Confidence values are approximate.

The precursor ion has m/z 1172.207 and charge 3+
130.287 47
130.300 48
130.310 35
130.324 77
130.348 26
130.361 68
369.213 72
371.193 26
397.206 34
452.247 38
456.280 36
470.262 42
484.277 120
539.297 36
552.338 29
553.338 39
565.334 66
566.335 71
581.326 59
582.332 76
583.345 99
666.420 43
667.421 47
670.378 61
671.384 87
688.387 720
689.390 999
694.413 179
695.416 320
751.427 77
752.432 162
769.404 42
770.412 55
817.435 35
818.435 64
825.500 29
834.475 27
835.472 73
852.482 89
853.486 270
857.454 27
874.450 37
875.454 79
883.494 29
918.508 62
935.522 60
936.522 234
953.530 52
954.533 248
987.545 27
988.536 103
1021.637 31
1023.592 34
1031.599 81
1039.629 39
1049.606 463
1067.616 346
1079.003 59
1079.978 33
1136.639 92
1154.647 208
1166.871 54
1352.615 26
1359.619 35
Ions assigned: 1359.619: y(12), 1352.615: y(25)(2+), 539.297: b(5), 397.206: b(8)-H2O(2+)
Proposed peptide: IGRPDASNAEVEEAGRMSAVDSFINETGEGYSR - about even

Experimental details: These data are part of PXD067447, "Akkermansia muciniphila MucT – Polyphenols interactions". The origin of the sample is Akkermansia muciniphila ATCC BAA-835. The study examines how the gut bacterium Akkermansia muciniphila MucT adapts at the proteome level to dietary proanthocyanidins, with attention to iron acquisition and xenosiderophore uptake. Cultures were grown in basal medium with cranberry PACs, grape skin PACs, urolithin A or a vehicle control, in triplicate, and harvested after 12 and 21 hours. Cell pellets lysed by sonication in Tris buffer, proteins reduced, alkylated and trypsin digested; peptides analysed by nanoLC-MS/MS on an nLC1000 with an Orbitrap Exploris 480. The sample: strain: MucT (ATCC BAA-835); material: cells; medium: basal medium; treatment: vehicle control; time: 21 h. For digestion, trypsin was used. Which instrument and fragmentation? Orbitrap Exploris 480 and HCD.